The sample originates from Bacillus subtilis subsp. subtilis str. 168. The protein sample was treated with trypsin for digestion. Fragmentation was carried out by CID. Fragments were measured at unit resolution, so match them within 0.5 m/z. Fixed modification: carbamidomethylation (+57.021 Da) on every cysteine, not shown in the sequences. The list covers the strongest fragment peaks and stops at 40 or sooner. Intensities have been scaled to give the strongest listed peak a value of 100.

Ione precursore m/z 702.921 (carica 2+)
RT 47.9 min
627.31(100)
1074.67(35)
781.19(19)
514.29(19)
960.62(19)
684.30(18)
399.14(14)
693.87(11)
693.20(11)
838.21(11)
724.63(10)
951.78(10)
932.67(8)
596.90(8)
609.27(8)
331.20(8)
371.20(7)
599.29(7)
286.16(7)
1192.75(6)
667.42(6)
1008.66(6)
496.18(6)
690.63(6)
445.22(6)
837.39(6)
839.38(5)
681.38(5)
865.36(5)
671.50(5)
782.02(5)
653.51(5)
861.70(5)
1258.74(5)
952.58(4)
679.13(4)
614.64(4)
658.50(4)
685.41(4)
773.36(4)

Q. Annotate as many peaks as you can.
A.
y_3 331.20
y_4 445.22
y_8 1008.66
y_10 1192.75
y_10²⁺ 596.90
y_11²⁺ 653.51
b_8 960.62
b_9 1074.67
b_11 1258.74
a_8 932.67
prec-H2O²⁺ 693.87

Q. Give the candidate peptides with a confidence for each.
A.
1) VLALFRFINPSK | 0.99

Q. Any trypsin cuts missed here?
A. Missed after R6; count 1.